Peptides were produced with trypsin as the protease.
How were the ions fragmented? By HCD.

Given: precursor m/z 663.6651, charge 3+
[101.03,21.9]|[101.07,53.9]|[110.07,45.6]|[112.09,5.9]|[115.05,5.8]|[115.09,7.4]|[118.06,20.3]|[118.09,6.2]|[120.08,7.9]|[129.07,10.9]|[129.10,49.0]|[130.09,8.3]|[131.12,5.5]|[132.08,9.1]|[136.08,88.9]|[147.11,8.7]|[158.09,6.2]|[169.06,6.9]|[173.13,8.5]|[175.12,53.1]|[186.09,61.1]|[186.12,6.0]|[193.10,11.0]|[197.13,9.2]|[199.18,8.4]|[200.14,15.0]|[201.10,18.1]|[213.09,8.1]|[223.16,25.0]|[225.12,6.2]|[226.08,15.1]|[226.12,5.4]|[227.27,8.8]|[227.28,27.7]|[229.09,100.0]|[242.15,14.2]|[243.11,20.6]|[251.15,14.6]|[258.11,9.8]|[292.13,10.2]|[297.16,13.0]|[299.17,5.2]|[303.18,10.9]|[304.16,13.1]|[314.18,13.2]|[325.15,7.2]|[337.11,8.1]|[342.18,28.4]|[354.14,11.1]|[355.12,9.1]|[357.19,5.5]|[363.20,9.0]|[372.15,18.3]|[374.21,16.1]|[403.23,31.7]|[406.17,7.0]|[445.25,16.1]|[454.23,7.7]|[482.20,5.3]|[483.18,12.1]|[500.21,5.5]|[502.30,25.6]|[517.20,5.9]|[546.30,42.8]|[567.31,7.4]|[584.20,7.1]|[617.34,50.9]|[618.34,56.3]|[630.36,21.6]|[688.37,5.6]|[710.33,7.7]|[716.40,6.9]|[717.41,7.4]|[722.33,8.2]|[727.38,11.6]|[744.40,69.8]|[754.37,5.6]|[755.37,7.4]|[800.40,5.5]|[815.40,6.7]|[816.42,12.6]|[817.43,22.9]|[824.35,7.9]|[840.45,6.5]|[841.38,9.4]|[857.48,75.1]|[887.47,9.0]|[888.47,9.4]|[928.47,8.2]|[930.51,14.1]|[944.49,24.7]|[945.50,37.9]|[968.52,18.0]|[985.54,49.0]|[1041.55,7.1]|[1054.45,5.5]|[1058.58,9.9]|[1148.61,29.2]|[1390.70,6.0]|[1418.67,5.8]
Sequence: (+43.01)-GQIQENQYQLNQVVER
Conf.: moderate
Close rivals: none in contention
Neutral mass: 1987.973 Da
Ions assigned: [(229.09, "b2"), (136.08, "Imm-Y"), (857.48, "y7"), (744.40, "y6"), (101.07, "Imm-Q"), (175.12, "y1"), (985.54, "y8"), (403.23, "y3"), (1148.61, "y9"), (342.18, "b3"), (502.30, "y4"), (101.03, "b1"), (630.36, "y5"), (372.15, "int. QEN"), (201.10, "a2"), (968.52, "y8-NH3"), (314.18, "a3"), (304.16, "y2"), (727.38, "y6-NH3"), (354.14, "int. QEN-H2O"), (841.38, "b7"), (824.35, "b7-NH3"), (325.15, "b3-NH3"), (406.17, "int. NQY"), (815.40, "y13-H2O++"), (840.45, "y7-NH3"), (158.09, "y1-NH3"), (1390.70, "y11"), (112.09, "Imm-R-NH3"), (500.21, "int. QENQ")]